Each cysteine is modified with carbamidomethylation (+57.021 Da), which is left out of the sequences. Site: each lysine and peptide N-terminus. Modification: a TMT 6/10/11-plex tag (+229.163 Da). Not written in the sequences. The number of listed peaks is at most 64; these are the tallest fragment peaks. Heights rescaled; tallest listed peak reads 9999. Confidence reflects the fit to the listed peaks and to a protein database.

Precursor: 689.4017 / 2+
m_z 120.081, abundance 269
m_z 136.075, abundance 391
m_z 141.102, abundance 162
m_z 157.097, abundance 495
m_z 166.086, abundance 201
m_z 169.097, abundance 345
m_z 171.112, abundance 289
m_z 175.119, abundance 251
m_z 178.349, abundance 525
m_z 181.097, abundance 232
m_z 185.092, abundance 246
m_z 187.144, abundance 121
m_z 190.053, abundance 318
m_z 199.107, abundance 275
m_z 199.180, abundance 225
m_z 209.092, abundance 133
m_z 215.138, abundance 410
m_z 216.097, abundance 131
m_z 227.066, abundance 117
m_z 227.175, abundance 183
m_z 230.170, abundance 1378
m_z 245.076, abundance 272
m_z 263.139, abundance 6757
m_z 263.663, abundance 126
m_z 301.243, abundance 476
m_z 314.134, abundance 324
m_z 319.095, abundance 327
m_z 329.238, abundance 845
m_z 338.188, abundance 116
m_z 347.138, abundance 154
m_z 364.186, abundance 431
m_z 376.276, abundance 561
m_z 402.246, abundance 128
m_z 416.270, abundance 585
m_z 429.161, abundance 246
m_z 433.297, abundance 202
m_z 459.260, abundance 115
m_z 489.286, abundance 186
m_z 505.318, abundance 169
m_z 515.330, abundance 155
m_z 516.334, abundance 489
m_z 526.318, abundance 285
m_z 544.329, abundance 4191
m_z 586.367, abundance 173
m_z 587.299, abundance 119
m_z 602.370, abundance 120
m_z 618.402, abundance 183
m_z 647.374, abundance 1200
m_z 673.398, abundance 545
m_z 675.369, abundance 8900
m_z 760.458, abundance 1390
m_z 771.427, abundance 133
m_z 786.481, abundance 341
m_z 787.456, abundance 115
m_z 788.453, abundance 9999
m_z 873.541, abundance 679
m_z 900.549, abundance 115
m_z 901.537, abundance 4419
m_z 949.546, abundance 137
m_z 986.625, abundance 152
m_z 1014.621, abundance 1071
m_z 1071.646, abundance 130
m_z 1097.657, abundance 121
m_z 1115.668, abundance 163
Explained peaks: {"166.086": "y1", "263.139": "y2", "364.186": "y3", "329.238": "b1", "416.270": "b2", "544.329": "b3", "675.369": "b4", "788.453": "b5", "901.537": "b6", "1014.621": "b7", "1115.668": "b8", "459.260": "y4-H2O", "526.318": "b3-H2O", "771.427": "b5-NH3", "1097.657": "b8-H2O", "301.243": "a1", "516.334": "a3", "647.374": "a4", "760.458": "a5", "873.541": "a6", "986.625": "a7", "171.112": "int TP-CO", "181.097": "int TP-H2O", "187.144": "int LT-CO", "199.107": "int TP", "199.180": "int LI-CO", "215.138": "int LT", "216.097": "int SQ", "227.175": "int LI", "347.138": "int SQM", "120.081": "immonium F", "230.170": "intact tag"}
Top hit: VSQMLILTPF, 99%
Chemical formula: C62[13C]4H109N12[15N]O16S
Precursor error: -3.8 ppm
Backbone bonds with an ion: 9 of 9
Observed mass: 1376.789 Da
Termini: one end was not made by the enzyme

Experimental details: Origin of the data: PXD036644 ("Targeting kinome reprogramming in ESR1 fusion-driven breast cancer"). The study's record names Homo sapiens and Mus musculus. Sample conditions: material: patient-derived xenograft tumor; clinical group: ER-positive breast cancer; fraction: 04. Cleavage enzyme: trypsin. How were the spectra acquired? On LTQ Orbitrap, using HCD.